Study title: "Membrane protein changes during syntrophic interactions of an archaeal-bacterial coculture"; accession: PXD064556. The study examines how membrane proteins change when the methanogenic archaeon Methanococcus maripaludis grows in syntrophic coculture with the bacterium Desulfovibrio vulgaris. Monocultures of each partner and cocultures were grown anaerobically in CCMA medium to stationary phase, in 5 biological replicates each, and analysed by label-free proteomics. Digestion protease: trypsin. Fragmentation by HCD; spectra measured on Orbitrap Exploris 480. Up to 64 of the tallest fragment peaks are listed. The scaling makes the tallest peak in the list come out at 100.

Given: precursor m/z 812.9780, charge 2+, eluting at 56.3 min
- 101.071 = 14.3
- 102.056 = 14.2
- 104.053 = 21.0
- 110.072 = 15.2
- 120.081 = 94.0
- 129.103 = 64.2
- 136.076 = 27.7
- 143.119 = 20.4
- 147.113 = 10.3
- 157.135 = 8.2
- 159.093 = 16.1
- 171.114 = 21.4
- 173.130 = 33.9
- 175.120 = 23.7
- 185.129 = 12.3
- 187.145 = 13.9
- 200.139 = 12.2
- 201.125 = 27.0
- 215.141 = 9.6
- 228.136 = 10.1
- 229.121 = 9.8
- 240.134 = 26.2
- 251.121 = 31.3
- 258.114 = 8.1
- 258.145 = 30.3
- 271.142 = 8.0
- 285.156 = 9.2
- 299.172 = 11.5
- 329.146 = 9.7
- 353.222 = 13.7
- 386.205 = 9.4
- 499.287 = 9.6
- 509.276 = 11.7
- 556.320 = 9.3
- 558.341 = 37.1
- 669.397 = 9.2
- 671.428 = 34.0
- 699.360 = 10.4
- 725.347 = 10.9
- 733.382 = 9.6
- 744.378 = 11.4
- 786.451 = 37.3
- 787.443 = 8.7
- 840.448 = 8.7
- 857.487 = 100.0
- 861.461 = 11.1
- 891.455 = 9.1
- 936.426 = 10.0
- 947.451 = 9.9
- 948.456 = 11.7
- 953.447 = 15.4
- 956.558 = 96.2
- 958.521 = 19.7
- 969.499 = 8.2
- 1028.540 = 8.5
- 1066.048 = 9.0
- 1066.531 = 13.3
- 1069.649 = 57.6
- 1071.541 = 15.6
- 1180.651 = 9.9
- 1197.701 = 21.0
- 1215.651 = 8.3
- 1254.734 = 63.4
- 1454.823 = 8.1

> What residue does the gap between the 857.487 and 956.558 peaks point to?
The match is valine (V): gap 99.071, residue mass 99.068.

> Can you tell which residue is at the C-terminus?
Arginine (R)

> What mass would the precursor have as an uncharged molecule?
The calculation (m/z − 1.00728) × 2 returns 1623.941 Da.

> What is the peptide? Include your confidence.
AVSLGQLVADIGNLVR
Confidence in the match: secure
Also possible: none

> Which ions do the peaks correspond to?
857.487 y8
956.558 y9
1254.734 y12
1069.649 y10
786.451 y7
558.341 y5
671.428 y6
173.130 int SL-CO
258.145 b3
201.125 int SL
240.134 b3-H2O
175.120 y1
171.114 b2
1197.701 y11
143.119 a2
101.071 imm(Q)
353.222 b4-H2O
200.139 int NL-CO
299.172 int LGQ
228.136 int NL
229.121 int DI
386.205 int SLGQ
556.320 b6
285.156 int IGN
669.397 b7
840.448 y8-NH3
1454.823 y14

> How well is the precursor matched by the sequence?
m/z (calc) = 812.9727; error = +6.5 ppm.